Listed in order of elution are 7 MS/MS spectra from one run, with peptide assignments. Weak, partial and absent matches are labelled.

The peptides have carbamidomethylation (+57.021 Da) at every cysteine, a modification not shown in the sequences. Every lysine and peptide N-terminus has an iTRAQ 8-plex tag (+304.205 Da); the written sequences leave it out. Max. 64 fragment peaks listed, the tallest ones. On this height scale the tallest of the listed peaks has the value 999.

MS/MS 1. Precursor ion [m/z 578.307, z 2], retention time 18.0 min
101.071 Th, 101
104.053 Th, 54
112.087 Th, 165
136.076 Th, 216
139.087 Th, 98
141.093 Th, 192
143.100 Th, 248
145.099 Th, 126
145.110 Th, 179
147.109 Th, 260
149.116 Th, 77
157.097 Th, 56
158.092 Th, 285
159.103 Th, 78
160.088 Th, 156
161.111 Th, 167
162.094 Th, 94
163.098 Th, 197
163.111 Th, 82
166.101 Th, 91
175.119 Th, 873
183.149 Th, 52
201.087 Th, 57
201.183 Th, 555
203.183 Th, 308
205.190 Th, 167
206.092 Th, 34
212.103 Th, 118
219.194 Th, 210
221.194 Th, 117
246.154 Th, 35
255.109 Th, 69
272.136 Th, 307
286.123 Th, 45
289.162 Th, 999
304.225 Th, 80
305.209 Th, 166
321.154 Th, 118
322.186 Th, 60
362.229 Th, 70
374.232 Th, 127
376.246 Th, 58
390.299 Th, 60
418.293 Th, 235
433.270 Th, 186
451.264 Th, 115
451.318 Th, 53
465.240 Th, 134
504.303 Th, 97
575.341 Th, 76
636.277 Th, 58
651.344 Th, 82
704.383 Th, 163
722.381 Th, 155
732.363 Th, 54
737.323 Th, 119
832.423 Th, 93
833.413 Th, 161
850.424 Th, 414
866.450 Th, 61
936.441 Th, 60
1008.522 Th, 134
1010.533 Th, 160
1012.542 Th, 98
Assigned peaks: y1+ at 175.119; y2+ at 289.162; y5+ at 636.277; y6+ at 737.323; b1+ at 418.293; b5+ at 866.450; y1-NH3+ at 158.092; y2-NH3+ at 272.136; a1+ at 390.299; immonium M at 104.053; immonium R-NH3 at 112.087
Best match: LTTMDNR at M+1 (95%)
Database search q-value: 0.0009; Source protein: Uncharacterized protein (MAE_59200, B0JJ34); Species: Microcystis aeruginosa

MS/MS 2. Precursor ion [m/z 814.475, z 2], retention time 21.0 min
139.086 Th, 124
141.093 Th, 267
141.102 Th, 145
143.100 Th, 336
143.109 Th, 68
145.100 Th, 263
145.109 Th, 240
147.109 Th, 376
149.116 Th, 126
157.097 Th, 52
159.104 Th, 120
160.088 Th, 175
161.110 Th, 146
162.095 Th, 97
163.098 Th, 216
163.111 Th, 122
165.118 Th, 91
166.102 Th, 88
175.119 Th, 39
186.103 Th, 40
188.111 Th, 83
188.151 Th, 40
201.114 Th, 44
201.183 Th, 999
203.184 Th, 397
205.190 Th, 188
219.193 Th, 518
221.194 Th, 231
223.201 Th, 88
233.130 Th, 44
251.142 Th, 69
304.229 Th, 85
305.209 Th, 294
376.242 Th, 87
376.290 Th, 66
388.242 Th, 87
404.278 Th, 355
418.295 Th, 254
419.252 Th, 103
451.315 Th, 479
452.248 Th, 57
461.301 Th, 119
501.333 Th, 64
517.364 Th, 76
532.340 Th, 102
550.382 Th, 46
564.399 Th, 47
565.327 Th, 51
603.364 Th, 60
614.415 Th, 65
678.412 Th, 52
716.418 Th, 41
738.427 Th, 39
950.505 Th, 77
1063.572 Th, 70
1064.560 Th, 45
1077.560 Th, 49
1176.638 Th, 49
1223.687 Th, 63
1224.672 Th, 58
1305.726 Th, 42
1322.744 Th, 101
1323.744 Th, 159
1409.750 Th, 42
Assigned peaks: y1+ at 451.315; y2+ at 564.399; y9+ at 1223.687; b1+ at 404.278; b2+ at 461.301; b3+ at 532.340; b8+ at 1063.572; b9+ at 1176.638; a1+ at 376.290; cleaved tag at 305.209
Best match: VGAATETELK at M+1 (55%)

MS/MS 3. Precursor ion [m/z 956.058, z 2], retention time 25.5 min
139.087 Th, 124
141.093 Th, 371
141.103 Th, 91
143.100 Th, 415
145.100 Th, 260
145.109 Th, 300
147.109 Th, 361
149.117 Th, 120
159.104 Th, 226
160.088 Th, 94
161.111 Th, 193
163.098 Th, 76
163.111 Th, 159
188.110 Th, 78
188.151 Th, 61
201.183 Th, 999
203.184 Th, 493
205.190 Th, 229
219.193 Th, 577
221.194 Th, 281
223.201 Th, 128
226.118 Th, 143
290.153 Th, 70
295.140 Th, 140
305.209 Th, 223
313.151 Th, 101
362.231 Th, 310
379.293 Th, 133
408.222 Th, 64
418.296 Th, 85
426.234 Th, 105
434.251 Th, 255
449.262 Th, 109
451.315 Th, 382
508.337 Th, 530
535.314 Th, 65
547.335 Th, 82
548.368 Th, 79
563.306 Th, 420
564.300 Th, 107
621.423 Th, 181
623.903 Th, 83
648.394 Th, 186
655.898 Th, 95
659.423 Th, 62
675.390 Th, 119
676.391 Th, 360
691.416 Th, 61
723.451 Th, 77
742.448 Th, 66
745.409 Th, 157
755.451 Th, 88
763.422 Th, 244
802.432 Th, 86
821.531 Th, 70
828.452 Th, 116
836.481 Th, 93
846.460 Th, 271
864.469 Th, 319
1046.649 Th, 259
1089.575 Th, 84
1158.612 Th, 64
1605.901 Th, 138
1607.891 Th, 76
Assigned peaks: y1+ at 451.315; y2+ at 508.337; y3+ at 621.423; y5+ at 821.531; y7+ at 1046.649; b1+ at 362.231; b2+ at 449.262; b3+ at 563.306; b4+ at 676.391; b5+ at 763.422; b6+ at 864.469; b8+ at 1089.575; b5-H2O+ at 745.409; b6-H2O+ at 846.460; b9-H2O+ at 1158.612; a3+ at 535.314; a4+ at 648.394; int PQS-H2O at 295.140; int PQS at 313.151; int PQSL at 426.234; cleaved tag at 305.209
Best match: GSNLSTPQSLIGK at M+1 (99%)
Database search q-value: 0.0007; Source protein: Extracellular solute-binding protein (MAE_36300, B0JNM2); Species: Microcystis aeruginosa

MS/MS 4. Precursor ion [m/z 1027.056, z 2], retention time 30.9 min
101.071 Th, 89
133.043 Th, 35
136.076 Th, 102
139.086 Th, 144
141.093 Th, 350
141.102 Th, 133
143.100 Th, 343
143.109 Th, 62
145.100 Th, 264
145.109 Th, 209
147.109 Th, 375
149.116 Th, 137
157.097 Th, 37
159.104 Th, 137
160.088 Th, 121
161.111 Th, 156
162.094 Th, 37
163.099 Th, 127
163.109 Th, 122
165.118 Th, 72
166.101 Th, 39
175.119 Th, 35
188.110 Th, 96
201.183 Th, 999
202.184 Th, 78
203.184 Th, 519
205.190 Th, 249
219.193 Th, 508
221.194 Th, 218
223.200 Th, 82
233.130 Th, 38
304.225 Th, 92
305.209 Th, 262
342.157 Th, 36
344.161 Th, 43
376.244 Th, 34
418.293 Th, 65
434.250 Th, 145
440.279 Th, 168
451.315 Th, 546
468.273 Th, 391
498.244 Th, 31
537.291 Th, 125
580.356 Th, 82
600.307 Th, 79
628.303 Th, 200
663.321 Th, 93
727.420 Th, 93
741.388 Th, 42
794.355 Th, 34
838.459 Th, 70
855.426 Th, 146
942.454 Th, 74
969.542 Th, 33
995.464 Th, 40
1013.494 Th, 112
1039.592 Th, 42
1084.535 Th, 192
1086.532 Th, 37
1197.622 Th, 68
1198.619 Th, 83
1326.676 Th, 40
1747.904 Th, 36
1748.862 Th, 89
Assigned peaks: y1+ at 451.315; y2+ at 580.356; y3+ at 727.420; y6+ at 1039.592; b1+ at 468.273; b2+ at 628.303; b3+ at 741.388; b4+ at 855.426; b5+ at 942.454; b6+ at 1013.494; b7+ at 1084.535; b8+ at 1197.622; y4-NH3+ at 838.459; a1+ at 440.279; a2+ at 600.307; immonium Q at 101.071; immonium C(cam) at 133.043; immonium Y at 136.076; cleaved tag at 305.209; b8+ isotope at 1198.619
Best match: YCLNSAALQFEK at M+1 (98%)
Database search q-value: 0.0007; Source protein: Peptide methionine sulfoxide reductase MsrB (msrB, B0JRU5); Species: Microcystis aeruginosa

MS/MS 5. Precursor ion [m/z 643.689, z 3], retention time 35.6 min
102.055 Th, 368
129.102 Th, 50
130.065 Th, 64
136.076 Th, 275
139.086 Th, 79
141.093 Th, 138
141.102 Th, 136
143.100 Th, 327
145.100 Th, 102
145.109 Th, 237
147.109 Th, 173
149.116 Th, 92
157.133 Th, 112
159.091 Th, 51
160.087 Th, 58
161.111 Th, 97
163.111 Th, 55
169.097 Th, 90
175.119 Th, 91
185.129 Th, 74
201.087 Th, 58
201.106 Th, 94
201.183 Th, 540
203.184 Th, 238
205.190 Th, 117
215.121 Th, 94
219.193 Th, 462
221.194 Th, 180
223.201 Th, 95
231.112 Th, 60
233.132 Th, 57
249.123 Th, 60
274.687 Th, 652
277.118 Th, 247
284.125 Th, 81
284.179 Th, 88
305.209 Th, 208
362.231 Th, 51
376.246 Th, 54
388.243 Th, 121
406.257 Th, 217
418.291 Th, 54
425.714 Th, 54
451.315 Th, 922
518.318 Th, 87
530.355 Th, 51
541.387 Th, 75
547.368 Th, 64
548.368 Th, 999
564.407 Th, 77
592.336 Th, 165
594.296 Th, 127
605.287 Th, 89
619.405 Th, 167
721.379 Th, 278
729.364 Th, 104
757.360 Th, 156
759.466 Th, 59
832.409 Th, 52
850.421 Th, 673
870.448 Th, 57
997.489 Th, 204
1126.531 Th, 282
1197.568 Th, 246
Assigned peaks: y1+ at 451.315; y2+ at 548.368; y2++ at 274.687; b1+ at 362.231; b4+ at 721.379; b5+ at 850.421; y2-H2O+ at 530.355; b5-H2O+ at 832.409; immonium E at 102.055; cleaved tag at 305.209
Best match: GVQ[+0.9840]MEIRFN[+0.9840]PK (90%)
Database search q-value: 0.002; Source protein: Nuclease subunit of the excinuclease complex (MAE_07180, B0JQ81); Species: Microcystis aeruginosa

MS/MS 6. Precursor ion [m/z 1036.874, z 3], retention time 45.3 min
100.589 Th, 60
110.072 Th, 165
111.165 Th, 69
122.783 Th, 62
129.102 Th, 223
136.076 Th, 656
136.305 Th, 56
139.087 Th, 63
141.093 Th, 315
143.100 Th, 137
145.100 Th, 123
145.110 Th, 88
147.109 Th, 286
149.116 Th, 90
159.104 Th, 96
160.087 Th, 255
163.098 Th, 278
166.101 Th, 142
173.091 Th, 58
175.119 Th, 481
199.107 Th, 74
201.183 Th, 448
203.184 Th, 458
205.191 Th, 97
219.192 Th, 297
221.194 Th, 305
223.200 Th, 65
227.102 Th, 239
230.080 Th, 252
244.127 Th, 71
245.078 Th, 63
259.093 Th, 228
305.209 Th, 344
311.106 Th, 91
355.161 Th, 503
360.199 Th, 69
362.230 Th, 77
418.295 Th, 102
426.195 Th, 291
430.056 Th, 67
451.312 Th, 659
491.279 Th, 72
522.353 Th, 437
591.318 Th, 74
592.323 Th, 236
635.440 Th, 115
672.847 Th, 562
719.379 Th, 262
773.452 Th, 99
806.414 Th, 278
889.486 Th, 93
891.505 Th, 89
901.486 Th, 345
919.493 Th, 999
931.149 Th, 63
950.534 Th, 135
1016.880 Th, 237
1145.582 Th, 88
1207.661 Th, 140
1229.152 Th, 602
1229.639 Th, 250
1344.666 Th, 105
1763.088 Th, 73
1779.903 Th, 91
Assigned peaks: y1+ at 451.312; y2+ at 522.353; y3+ at 635.440; y6+ at 950.534; y9+ at 1207.661; b1+ at 362.230; b2+ at 491.279; b4+ at 719.379; b5+ at 806.414; b6+ at 919.493; b8+ at 1145.582; b10+ at 1344.666; b6-H2O+ at 901.486; int VGS at 244.127; int PEQA at 426.195; immonium Y at 136.076; cleaved tag at 305.209
Best match: GELDSLPEQAFYM[+15.9949]VGSIDEAIAK at M+1 (99%)
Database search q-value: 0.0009; Source protein: ATP synthase subunit beta (atpD, B0JFM7); Species: Microcystis aeruginosa

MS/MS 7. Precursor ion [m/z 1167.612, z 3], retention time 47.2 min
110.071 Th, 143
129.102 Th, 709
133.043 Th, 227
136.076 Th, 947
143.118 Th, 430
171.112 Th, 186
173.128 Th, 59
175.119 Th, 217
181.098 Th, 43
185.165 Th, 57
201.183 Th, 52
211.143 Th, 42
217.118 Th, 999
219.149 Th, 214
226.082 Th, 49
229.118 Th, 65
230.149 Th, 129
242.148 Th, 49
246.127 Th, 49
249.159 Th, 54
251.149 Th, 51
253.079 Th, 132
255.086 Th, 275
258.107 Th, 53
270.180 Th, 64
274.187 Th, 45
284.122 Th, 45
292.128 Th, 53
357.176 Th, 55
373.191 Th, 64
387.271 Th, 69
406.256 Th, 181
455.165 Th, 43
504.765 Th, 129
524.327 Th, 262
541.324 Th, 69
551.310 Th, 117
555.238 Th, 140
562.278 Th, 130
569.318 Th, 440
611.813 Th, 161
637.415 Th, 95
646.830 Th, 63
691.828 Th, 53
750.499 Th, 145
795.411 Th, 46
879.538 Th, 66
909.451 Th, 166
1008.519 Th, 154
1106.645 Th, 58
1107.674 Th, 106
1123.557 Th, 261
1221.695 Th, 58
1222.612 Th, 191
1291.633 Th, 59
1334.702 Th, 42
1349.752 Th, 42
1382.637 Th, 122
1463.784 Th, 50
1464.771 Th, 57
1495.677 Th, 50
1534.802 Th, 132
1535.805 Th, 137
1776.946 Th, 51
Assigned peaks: y1+ at 175.119; y2+ at 274.187; y3+ at 387.271; y4+ at 524.327; y5+ at 637.415; y6+ at 750.499; y7+ at 879.538; y9+ at 1106.645; y10+ at 1221.695; y11+ at 1349.752; y12+ at 1464.771; y13+ at 1535.805; y16+ at 1776.946; b1+ at 406.256; b2+ at 569.318; b4+ at 795.411; b5+ at 909.451; b6+ at 1008.519; b7+ at 1123.557; b8+ at 1222.612; b9+ at 1382.637; b2-H2O+ at 551.310; a2+ at 541.324; int VE at 229.118; int GAI at 242.148; int IH at 251.149; int EGA at 258.107; int NLE at 357.176; int PENVD at 555.238; immonium H at 110.071; immonium C(cam) at 133.043; immonium Y at 136.076
Best match: TYPENVDVCLVEGAIAN[+0.9840]QDNLELIHLVR at M+1 (60%) / TYPENVDVCLVEGAIANQDNLELIHLVR at M+2 (30%)
Either deamidation, or the instrument picked a heavier isotope.
Source protein: Hydrogenase subunit of the bidirectional hydrogenase (hoxY, B0JIQ8); Species: Microcystis aeruginosa

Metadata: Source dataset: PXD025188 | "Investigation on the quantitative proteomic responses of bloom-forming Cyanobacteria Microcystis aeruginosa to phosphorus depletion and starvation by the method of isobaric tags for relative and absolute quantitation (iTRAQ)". Sample organism: Microcystis aeruginosa. Conditions of this sample: strain: FACHB-905; material: cells; medium: BG-11 with varied phosphorus; time: 7 days; mixed conditions: phosphorus 5.4 mg/L (2 replicates), 0.054 mg/L (3 replicates), 0 mg/L (3 replicates); fraction: SCX fraction 6. The proteins underwent trypsin digestion. Measured on Q Exactive HF (HCD).